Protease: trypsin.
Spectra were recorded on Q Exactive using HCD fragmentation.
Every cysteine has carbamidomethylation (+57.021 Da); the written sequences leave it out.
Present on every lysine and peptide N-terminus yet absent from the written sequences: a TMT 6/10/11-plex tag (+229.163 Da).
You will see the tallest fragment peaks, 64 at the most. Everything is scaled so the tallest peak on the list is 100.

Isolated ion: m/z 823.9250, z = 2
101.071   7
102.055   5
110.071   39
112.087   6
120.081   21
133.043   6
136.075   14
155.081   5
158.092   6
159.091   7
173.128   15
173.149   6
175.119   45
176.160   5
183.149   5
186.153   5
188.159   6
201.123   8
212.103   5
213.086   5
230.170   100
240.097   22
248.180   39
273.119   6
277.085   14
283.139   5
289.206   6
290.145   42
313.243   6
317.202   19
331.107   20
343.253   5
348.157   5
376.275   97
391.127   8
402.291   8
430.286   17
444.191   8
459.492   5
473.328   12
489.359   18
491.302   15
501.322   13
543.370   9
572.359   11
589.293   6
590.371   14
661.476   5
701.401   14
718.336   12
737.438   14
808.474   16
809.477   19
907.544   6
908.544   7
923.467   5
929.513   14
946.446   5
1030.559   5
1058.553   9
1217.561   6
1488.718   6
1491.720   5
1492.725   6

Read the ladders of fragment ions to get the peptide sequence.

The precursor ion at m/z 823.9250 carries charge 2+, so its neutral mass is 1645.835 Da.

Beginning at water plus a proton (19.018), read the y ions from the C-terminus:
y1 175.119: +156.101 = R
y2 290.145: +115.026 = D
y? 589.293: +299.148 = a gap that fits L/I + W (order open)
y? 718.336: +129.043 = E
y? 946.446: +228.110 = a gap that fits D + L/I, or E + V, or M + P (order open)
y? 1217.561: +271.115 = a gap that fits D + R (order open)
Last y -> MH+ (whole peptide): 429.28 = a gap that fits L/I + S, or T + V, after taking off the terminal +229.16 (order open)

Take a proton (1.007) as the start and read the b series from the N-terminus:
b1 317.202: +316.195 = S with the terminal +229.16
b2 430.286: +113.084 = L/I
b3 501.322: +71.036 = A
b4 572.359: +71.037 = A
b5 701.401: +129.042 = E
b7 929.513: +228.112 = a gap that fits D + L/I, or E + V, or M + P (order open)
b8 1058.553: +129.040 = E

Reading, N- to C-terminus: SLAAE<228.112>E<299.148>DR (unresolved stretches are given as masses). L = Leu or Ile.

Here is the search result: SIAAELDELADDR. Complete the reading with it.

Gap 228.112 -> LD (228.111)
Gap 299.148 -> LAD (299.148)
Its calculated mass is 1645.836 Da, and the precursor gives 1645.835.

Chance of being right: 99%
Ions assigned: 102.055 = imm. E | 112.087 = imm. R-NH3 | 158.092 = y1-NH3 | 175.119 = y1 | 230.170 = cleaved tag | 273.119 = y2-NH3 | 289.206 = a1 | 290.145 = y2 | 317.202 = b1 | 402.291 = a2 | 430.286 = b2 | 473.328 = a3 | 501.322 = b3 | 572.359 = b4 | 589.293 = y5 | 701.401 = b5 | 718.336 = y6 | 929.513 = b7 | 946.446 = y8 | 1030.559 = a8 | 1058.553 = b8 | 1217.561 = y11